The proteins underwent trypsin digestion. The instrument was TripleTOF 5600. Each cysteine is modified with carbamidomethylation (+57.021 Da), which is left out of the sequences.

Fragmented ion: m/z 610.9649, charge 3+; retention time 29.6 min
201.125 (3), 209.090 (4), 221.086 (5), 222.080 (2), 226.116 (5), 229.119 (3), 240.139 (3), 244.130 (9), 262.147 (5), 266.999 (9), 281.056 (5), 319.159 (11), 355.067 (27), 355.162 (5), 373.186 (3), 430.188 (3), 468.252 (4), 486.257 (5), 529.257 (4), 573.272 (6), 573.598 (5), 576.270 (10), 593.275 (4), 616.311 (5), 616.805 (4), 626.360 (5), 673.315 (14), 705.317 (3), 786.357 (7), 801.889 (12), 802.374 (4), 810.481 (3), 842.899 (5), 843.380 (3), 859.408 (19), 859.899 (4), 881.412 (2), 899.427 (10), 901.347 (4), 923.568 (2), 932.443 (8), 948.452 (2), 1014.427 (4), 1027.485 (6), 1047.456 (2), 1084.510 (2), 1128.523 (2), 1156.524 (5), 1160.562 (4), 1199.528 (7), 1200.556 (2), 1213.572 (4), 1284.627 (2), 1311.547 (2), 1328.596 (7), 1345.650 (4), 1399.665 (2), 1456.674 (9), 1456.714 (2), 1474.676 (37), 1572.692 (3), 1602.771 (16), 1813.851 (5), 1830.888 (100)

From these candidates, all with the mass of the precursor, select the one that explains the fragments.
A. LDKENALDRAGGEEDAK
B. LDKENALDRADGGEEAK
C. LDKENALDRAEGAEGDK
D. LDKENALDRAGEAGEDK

The answer is LDKENALDRAEGAEGDK, option C. Matched b and y ions stand at 14 for A, 14 for B, 16 for C and 14 for D.

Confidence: 0.99
Identified fragments:
201.13  a2
229.12  b2
244.13  y2-H2O
319.16  y3
430.19  y4-H2O
468.25  b4-H2O
486.26  b4
573.27  y16³⁺
576.27  y6
616.31  y12²⁺
673.32  y13²⁺
705.32  y7
801.89  y15²⁺
842.90  b16²⁺
859.41  y16²⁺
932.44  y9
1047.46  y10
1160.56  y11
1213.57  y12-H2O
1328.60  y13-NH3
1345.65  y13
1456.67  y14-H2O
1474.68  y14
1602.77  y15
1830.89  prec